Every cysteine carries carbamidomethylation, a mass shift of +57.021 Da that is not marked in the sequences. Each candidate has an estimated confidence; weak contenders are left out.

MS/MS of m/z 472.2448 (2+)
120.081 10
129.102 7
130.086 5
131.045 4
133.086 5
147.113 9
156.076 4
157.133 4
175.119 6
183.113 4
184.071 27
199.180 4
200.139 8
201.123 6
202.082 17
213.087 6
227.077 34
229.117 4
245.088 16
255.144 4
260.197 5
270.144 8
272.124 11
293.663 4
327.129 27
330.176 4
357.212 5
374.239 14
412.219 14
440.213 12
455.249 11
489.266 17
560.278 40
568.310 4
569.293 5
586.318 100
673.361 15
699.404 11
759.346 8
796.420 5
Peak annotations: {"y1-18": 129.102, "y1-17": 130.086, "b1": 131.045, "y1": 147.113, "int PD": 213.087, "b2-18": 227.077, "b2": 245.088, "y2": 260.197, "y5^2": 293.663, "int PDN": 327.129, "a3": 330.176, "y3-17": 357.212, "y3": 374.239, "int NLPD": 440.213, "y4": 489.266, "y5-18": 568.310, "y5-17": 569.293, "y5": 586.318, "y6": 699.404, "y7-17": 796.420}
Likeliest peptide: [Carbamyl]-SNLPDNLK
Probability correct: 99%
Formula: C39H66N12O15; Theoretical neutral mass: 942.4771 Da; Error: -2.1 ppm; Matched intensity: 59%; Bond coverage: 7 of 7; Organism: Homo sapiens; Precursor neutral mass: 942.475 Da; Order not fixed by the main ion series: none

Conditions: Source species: Homo sapiens. Experimental condition: run type: fraction series; strain: HEK293; material: cells; dose: 250 µg peptide; fraction: 01. Cleaved with trypsin. Precursor fragmentation: HCD.